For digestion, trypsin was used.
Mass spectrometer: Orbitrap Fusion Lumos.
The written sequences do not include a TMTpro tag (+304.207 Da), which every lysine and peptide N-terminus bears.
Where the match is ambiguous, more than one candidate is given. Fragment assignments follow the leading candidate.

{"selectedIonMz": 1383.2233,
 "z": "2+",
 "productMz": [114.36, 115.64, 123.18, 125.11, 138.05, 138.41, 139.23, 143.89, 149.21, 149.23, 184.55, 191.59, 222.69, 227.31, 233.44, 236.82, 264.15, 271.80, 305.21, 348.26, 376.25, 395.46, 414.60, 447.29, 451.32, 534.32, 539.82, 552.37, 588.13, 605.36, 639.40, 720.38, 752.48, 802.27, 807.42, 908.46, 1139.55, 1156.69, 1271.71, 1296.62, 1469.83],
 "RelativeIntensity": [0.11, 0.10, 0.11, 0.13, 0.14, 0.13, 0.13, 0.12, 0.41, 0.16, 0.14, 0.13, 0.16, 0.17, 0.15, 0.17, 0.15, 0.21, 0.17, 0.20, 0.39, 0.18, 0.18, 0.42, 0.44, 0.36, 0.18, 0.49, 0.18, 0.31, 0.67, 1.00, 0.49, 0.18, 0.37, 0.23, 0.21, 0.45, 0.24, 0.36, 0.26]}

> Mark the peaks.
tag ion = 305.21, a(1) = 348.26, b(1) = 376.25, b(2) = 447.29, y(1) = 451.32, b(3) = 534.32, y(2) = 552.37, b(4) = 605.36, y(3) = 639.40, b(5) = 720.38, y(4) = 752.48, b(6) = 807.42, b(7) = 908.46, y(8) = 1156.69, y(9) = 1271.71, b(11) = 1296.62, y(11) = 1469.83

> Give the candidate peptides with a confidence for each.
AASADSTTEGTPTDGFTVLSTK
Reliability: 0.99

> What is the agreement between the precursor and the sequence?
m/z calculated: 1383.2205. Resulting error: +2.0 ppm.

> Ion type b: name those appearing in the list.
b1, b2, b3, b4, b5, b6, b7 and b11.

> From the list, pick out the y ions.
y1, y2, y3, y4, y8, y9 and y11.

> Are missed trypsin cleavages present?
It has none.